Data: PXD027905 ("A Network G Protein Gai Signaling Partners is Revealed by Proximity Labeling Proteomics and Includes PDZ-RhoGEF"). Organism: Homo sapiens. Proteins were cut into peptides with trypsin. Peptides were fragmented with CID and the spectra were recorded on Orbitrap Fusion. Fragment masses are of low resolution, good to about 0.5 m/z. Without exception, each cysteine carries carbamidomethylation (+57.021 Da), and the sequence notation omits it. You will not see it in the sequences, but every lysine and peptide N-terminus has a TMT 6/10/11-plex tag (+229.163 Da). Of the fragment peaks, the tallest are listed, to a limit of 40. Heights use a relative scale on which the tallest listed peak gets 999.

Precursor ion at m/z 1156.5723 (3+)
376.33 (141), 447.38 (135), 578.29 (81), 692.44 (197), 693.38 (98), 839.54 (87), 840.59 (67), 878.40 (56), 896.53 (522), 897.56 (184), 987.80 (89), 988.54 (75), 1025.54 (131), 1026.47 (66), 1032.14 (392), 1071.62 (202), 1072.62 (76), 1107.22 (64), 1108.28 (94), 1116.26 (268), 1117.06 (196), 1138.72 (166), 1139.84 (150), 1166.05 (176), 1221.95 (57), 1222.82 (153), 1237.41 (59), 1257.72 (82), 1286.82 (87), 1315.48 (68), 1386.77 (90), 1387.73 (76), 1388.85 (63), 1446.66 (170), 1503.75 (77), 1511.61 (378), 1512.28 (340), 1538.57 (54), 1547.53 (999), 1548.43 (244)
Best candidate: LDLN[Deamidated]GNTLGEEGCEQLQEVLEGFNMAK
ID confidence: 70%
Runners-up: LDLNGN[Deamidated]TLGEEGCEQLQEVLEGFNMAK (prob. 10%)
The fragments leave the site open.
What each peak is for the leading candidate: 896.53 is y6, 1511.61 is b25 2+, 1116.26 is b18 2+, 1071.62 is b8, 692.44 is y4, 897.56 is y6 13C, 1166.05 is b19 2+, 1138.72 is y8, 1139.84 is y8 13C, 376.33 is y1, 447.38 is y2, 1025.54 is y7, 693.38 is y4 13C, 1386.77 is b11, 987.80 is b16 2+, 1286.82 is b21 2+, 839.54 is y5, 1257.72 is b10, 578.29 is y3, 1072.62 is b8 13C, 1387.73 is b11 13C, 1315.48 is b22 2+, 1026.47 is y7 13C, 1107.22 is b18-H2O 2+, 1221.95 is b20 2+, 878.40 is y6-H2O